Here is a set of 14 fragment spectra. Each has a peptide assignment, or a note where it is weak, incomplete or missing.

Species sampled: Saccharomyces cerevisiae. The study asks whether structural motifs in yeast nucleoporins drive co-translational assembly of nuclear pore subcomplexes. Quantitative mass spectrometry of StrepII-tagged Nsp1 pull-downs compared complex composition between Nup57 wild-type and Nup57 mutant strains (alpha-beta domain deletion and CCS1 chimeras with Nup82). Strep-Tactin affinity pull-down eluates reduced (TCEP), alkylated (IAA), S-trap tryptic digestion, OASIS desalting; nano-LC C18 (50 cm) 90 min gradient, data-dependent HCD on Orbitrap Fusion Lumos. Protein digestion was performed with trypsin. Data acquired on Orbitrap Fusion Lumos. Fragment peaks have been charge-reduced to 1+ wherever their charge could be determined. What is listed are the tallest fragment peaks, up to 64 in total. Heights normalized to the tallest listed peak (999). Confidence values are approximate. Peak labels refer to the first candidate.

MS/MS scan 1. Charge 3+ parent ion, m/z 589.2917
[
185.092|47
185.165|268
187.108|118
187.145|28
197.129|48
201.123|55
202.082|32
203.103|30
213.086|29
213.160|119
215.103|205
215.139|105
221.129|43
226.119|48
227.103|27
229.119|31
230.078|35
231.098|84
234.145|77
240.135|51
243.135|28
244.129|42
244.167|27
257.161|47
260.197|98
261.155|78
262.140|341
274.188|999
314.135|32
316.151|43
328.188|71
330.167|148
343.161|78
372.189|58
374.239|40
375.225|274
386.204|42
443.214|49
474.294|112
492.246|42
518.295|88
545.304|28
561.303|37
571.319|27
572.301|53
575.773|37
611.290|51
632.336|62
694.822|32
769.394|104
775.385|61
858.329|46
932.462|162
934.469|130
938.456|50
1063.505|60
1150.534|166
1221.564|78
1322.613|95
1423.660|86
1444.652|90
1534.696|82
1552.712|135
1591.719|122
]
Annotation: y2 = 234.15; y5 = 518.30; y6 = 632.34; y7 = 769.39; y8 = 932.46; y9 = 1063.51; y10 = 1150.53; y10^2 = 575.77; y11 = 1221.56; y11^2 = 611.29; y12 = 1322.61; y13 = 1423.66; y14 = 1552.71; b2 = 213.16; y14-18 = 1534.70; a2 = 185.17; internal GNLS = 372.19
Putative peptide: VLETTASMYHNGNLSK as its M+1 isotope (firm)

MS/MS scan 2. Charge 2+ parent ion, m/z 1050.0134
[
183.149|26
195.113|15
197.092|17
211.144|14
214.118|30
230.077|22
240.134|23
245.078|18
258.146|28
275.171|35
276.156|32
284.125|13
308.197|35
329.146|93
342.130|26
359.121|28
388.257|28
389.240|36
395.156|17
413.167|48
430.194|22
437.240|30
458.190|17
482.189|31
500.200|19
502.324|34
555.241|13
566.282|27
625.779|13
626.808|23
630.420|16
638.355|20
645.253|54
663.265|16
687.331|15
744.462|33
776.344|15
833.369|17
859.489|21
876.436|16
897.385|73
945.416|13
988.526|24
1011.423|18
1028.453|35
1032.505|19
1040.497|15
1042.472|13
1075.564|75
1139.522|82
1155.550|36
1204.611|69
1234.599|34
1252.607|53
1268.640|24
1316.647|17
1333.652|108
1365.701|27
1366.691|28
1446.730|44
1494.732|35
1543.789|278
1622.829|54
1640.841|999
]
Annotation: y2 = 276.16; y3 = 389.24; y4 = 502.32; y5 = 630.42; y6 = 744.46; y7 = 859.49; y8 = 988.53; y9 = 1075.56; y10 = 1204.61; y11 = 1333.65; y12 = 1446.73; y13 = 1543.79; y14 = 1640.84; b2 = 214.12; b3 = 329.15; b4 = 458.19; b5 = 555.24; y2-18 = 258.15; y14-18 = 1622.83; y15-18^2 = 876.44; b2-17 = 197.09; a4 = 430.19; internal PI-28 = 183.15; internal PP = 195.11; internal PI = 211.14; internal ND = 230.08; internal DE = 245.08; internal PPI = 308.20; internal DEP = 342.13; internal NDE = 359.12; internal EPPI = 437.24; internal PPIEE = 566.28
Putative peptide: VNDEPPIEESEDNKLLEK as its M+1 isotope (firm)

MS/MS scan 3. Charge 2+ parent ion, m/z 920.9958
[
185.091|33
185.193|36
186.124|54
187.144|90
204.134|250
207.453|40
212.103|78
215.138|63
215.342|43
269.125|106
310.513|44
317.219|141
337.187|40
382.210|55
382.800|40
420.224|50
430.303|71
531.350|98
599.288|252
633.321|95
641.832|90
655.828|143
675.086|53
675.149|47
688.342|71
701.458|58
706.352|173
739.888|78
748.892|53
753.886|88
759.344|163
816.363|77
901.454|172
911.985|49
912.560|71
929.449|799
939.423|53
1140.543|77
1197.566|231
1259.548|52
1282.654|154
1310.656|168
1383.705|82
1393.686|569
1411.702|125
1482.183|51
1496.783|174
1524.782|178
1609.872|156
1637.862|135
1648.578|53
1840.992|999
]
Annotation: y2 = 204.13; y3 = 317.22; y4 = 430.30; y5 = 531.35; y7 = 701.46; y9 = 912.56; b7 = 759.34; b8 = 816.36; b9 = 929.45; b11 = 1140.54; b12 = 1197.57; b12^2 = 599.29; b13 = 1310.66; b13^2 = 655.83; b14 = 1411.70; b14^2 = 706.35; b15 = 1524.78; b16 = 1637.86; y2-18 = 186.12; b14-18 = 1393.69; b15-18^2 = 753.89; a9 = 901.45; a13 = 1282.65; a14 = 1383.71; a15 = 1496.78; a16 = 1609.87; parent = 1840.99; internal IT-28 = 187.14; internal PN = 212.10; internal IT = 215.14; internal PNG = 269.13; internal GLPN = 382.21
Putative peptide: PAGFRDDGLPNGITLIGK (firm)
Cleavage: one end was not made by the enzyme

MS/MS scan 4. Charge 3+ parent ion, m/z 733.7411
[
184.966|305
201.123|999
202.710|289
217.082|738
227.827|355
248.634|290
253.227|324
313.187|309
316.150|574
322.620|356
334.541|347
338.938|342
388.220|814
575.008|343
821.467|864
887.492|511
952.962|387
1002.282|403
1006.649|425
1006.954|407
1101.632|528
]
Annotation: y7 = 887.49; y9 = 1101.63; y15^2 = 821.47; b2 = 217.08; b3 = 316.15; internal IQA = 313.19
Putative peptide: TDVIQALGGIETILEHTLFK as its M+1 isotope (good)

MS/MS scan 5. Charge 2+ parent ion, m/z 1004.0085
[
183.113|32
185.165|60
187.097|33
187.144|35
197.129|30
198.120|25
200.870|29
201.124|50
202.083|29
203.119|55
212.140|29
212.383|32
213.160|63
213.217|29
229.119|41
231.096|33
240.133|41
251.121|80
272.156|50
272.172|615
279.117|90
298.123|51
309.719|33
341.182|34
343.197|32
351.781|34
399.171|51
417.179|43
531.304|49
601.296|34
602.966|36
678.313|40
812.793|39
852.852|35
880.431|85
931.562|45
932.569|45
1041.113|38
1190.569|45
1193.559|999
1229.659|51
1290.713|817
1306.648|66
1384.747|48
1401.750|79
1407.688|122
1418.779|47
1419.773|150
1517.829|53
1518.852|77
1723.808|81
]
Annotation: y4 = 531.30; y7 = 880.43; y10 = 1193.56; y11 = 1306.65; y12 = 1407.69; b2 = 213.16; a2 = 185.17; internal PSMT = 417.18
Putative peptide: LVAPSMTIPTDFSDIWGR as its M+1 isotope (good)

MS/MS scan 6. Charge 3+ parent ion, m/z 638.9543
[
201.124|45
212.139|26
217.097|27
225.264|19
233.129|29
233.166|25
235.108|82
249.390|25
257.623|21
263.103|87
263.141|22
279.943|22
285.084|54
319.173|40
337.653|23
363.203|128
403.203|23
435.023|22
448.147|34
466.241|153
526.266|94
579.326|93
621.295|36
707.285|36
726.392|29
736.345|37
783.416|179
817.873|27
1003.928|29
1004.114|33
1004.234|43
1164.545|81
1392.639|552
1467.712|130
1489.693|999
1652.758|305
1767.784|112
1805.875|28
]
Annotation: y3 = 319.17; y4 = 466.24; y5 = 579.33; y6 = 726.39; y7 = 783.42; y10 = 1164.55; y12 = 1392.64; y13 = 1489.69; y14 = 1652.76; y15 = 1767.78; b2 = 263.10; y13-18^2 = 736.35; y14-18^2 = 817.87; a2 = 235.11; internal FD(+21.98) = 285.08; internal PPMPFD(+21.98) = 707.29
Putative peptide: FDYPPMPFDGFLFGSR and a sodium ion in place of a proton (+21.982 Da), position not fixed by the fragments (good)

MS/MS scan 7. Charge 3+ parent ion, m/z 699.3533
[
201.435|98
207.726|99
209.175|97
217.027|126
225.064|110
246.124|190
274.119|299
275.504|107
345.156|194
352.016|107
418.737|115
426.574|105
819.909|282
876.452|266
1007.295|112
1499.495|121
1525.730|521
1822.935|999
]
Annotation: y13 = 1525.73; y14^2 = 819.91; y15^2 = 876.45; y16 = 1822.94; b2 = 274.12; b3 = 345.16; a2 = 246.12
Putative peptide: SWALLPNMETVLNSLTER + a sodium ion in place of a proton (+21.982 Da) (site open) (tentative)

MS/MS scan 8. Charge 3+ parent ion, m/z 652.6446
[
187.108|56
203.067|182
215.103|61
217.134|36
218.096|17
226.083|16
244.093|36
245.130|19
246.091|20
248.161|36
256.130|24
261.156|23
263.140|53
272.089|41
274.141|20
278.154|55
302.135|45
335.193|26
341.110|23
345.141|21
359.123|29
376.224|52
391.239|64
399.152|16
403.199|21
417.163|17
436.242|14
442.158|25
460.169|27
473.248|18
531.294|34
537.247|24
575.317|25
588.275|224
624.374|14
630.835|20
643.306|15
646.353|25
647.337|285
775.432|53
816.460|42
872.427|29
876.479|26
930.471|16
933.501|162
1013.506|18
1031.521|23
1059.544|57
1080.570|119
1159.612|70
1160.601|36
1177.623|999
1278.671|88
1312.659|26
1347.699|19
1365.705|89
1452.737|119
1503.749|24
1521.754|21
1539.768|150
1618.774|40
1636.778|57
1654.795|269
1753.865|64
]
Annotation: y2 = 248.16; y3 = 335.19; y4 = 436.24; y6 = 647.34; y7 = 775.43; y8 = 876.48; y9 = 933.50; y10 = 1080.57; y11 = 1177.62; y12 = 1278.67; y13 = 1365.71; y14 = 1452.74; y15 = 1539.77; y16 = 1654.80; y17 = 1753.87; b2 = 203.07; b3 = 302.14; b4 = 417.16; y11-18 = 1159.61; y11-17 = 1160.60; y12-18^2 = 630.84; y13-18 = 1347.70; y15-18 = 1521.75; y16-18 = 1636.78; b4-18 = 399.15; a3 = 274.14; internal DV-28 = 187.11; internal DV = 215.10; internal PF-28 = 217.13; internal PF = 245.13; internal TPFG = 403.20; internal PFGTK = 531.29
Putative peptide: SDVDSSSTPFGTKPNTSTK (firm)

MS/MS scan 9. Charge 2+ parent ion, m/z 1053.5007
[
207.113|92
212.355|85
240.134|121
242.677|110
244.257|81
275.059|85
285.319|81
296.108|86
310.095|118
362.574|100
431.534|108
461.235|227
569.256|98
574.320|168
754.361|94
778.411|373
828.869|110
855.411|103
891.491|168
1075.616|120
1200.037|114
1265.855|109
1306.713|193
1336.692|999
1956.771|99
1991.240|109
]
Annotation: y4 = 461.24; y5 = 574.32; y7 = 778.41; y8 = 891.49; y10 = 1075.62
Putative peptide: GSSGM(+15.99)NSYTEALLGFIANEK as its M+1 isotope (good)

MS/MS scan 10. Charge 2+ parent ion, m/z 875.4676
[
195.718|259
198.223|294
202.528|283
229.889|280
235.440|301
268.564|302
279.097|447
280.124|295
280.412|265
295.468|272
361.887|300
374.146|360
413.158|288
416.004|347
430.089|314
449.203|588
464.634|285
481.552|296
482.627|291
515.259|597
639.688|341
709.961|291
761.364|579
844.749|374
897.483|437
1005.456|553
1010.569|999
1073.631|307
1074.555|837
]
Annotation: y4 = 515.26; y6 = 761.36; y9 = 1074.56; b2 = 279.10; b4 = 449.20; y8-64 = 897.48; y9-64 = 1010.57
Putative peptide: DYLGLLLSLVM(+15.99)PENR as its M+1 isotope (fair)

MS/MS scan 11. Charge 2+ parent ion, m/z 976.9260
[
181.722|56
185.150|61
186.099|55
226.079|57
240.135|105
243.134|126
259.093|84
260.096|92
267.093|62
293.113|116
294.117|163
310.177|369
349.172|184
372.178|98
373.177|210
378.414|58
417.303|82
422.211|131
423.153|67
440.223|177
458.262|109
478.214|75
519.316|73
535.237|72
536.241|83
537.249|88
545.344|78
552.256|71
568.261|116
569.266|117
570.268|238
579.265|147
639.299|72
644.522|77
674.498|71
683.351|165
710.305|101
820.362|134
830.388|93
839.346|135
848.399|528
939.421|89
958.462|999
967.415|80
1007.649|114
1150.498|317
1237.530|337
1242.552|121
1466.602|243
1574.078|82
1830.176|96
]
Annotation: y3 = 349.17; y4 = 478.21; y5 = 579.27; y6 = 710.31; y7 = 839.35; y10 = 1150.50; y11 = 1237.53; y13 = 1466.60; b3 = 373.18; b11 = 1242.55; b2-18 = 240.14; parent-18^2 = 967.42
Putative peptide: KEDINDSPDVEMTESDK as its M+1 isotope (firm)

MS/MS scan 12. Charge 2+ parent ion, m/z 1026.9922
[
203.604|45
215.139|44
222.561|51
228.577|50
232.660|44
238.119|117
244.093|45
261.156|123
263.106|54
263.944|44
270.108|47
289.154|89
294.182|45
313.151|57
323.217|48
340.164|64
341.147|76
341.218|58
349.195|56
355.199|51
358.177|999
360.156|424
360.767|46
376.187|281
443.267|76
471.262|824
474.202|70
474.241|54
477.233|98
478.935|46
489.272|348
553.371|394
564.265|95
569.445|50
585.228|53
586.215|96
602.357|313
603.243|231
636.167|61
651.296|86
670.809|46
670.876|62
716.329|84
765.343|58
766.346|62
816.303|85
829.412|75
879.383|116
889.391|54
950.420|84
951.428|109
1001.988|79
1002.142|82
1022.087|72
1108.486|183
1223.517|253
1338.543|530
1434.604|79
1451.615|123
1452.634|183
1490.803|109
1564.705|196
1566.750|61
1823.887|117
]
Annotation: y2 = 261.16; y4 = 477.23; y5 = 564.27; y6 = 651.30; y7 = 765.34; y8 = 879.38; y9 = 950.42; y11 = 1108.49; y12 = 1223.52; y13 = 1338.54; y15 = 1564.71; b2 = 289.15; b3 = 376.19; b4 = 489.27; b5 = 602.36; y14-17 = 1434.60; b3-18 = 358.18; b4-18 = 471.26; internal EN = 244.09
Putative peptide: (+27.99)-IFSILLDDGTANNSSSENK (good)

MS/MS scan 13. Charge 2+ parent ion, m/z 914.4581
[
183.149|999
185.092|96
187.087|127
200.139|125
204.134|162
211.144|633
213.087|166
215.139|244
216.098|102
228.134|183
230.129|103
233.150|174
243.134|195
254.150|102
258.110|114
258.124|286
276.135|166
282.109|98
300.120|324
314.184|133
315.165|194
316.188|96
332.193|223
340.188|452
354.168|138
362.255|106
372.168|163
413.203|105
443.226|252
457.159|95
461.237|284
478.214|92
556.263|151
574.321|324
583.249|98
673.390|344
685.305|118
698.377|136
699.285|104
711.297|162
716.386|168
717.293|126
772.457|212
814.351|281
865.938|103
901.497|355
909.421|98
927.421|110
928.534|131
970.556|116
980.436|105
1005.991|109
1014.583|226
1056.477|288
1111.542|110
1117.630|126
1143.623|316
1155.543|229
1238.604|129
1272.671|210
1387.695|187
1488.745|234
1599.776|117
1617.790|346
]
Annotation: y2 = 204.13; y3 = 332.19; y4 = 461.24; y5 = 574.32; y6 = 673.39; y7 = 772.46; y8 = 901.50; y9 = 1014.58; y10 = 1143.62; y11 = 1272.67; y12 = 1387.70; y13 = 1488.75; y14 = 1617.79; y15^2 = 865.94; b2 = 211.14; b3 = 340.19; b5 = 556.26; b6 = 685.31; b7 = 814.35; b9 = 1056.48; b10 = 1155.54; y3-18 = 314.18; y3-17 = 315.17; y4-18 = 443.23; y14-18 = 1599.78; b8-18 = 909.42; a2 = 183.15; internal LE-28 = 215.14; internal LE = 243.13; internal EQ = 258.11
Putative peptide: PLETDEEIEVVIEQGK (good)
Cleavage: one end was not made by the enzyme

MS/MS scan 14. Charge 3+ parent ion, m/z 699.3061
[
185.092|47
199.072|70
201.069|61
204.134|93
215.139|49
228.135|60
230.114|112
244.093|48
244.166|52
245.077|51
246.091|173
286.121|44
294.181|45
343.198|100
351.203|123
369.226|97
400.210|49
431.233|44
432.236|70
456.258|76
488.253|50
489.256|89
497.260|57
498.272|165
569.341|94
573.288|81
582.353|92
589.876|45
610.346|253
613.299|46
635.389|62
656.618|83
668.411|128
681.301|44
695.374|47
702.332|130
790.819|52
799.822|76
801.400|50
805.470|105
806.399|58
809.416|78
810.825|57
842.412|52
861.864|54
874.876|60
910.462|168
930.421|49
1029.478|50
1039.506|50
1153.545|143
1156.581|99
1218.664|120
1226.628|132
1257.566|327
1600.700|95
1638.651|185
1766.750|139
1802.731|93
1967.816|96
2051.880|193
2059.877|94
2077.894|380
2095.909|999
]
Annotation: y2 = 294.18; y3 = 351.20; y4 = 498.27; y5 = 613.30; y8 = 930.42; y11 = 1257.57; y14 = 1600.70; b14^2 = 799.82; b16 = 1802.73; b14-18^2 = 790.82; parent = 2095.91
Putative peptide: S(+79.97)SLKDEVPTETSEDFGFK (tentative); else SS(+79.97)LKDEVPTETSEDFGFK (speculative)